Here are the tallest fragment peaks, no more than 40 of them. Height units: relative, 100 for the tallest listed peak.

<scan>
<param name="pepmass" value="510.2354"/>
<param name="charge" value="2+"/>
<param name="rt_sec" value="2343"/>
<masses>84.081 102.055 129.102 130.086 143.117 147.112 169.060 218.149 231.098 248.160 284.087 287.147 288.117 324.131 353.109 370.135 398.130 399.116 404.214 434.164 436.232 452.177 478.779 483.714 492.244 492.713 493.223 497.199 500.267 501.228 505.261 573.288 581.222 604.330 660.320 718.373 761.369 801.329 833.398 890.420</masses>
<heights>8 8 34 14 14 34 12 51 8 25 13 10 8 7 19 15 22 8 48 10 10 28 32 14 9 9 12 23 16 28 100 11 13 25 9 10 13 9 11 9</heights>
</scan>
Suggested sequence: EGDNVTGEAK
Confidence: 99%
Theoretical neutral mass: 1018.4567 Da; Precursor mass error: -0.5 ppm; Backbone bonds with an ion: 8 of 9; Neutral mass: 1018.456 Da; Residues the ladder does not order: G7-E8
Fragment assignments: 147.11 [y1], 218.15 [y2], 404.21 [y4], 505.26 [y5], 604.33 [y6], 718.37 [y7], 833.40 [y8], 890.42 [y9], 129.10 [y1-H2O], 130.09 [y1-NH3], 169.06 [b2-H2O], 284.09 [b3-H2O], 398.13 [b4-H2O], 399.12 [b4-NH3], 497.20 [b5-H2O], 102.06 [a1], 501.23 [p-H2O²⁺], 288.12 [internal TGE], 84.08 [immonium K-NH3]

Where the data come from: Experimental condition: organism: Saccharomyces cerevisiae. The protein sample was treated with trypsin for digestion. Fragmentation type: HCD.